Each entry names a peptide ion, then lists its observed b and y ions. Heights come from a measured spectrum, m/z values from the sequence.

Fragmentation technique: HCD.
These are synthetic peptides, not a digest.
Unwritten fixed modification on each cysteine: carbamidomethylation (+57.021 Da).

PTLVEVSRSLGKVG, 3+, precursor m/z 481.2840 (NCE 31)
175.108	39 [y2]
199.108	70 [b2]
303.203	6 [y3]
312.192	25 [b3]
360.224	11 [y4]
402.240	5 [y8++]
411.260	13 [b4]
441.756	4 [b8++]
451.775	16 [y9++]
485.272	6 [b9++]
516.296	52 [y10++]
540.303	11 [b5]
541.814	4 [b10++]
560.340	4 [y6]
565.830	90 [y11++]
570.325	7 [b11++]
622.372	99 [y12++]
634.372	19 [b12++]
672.896	100 [y13++]
716.441	3 [y7]
803.473	17 [y8]
902.542	19 [y9]
1031.584	32 [y10]
1130.653	16 [y11]
1139.642	3 [b11]

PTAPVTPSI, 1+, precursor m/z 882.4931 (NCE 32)
199.108	16 [b2]
219.134	13 [y2]
270.145	49 [b3]
316.187	100 [y3]
367.198	20 [b4]
417.234	48 [y4]
466.266	29 [b5]
567.314	29 [b6]
613.356	40 [y6]
664.366	2 [b7]
684.393	9 [y7]
751.398	2 [b8]

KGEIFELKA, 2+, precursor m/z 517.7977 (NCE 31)
186.124	6 [b2]
218.150	62 [y2]
315.166	9 [b3]
331.234	37 [y3]
428.250	19 [b4]
460.277	6 [y4]
575.319	19 [b5]
607.345	16 [y5]
704.361	59 [b6]
720.429	9 [y6]
817.445	100 [b7]
849.472	6 [y7]
906.493	34 [y8]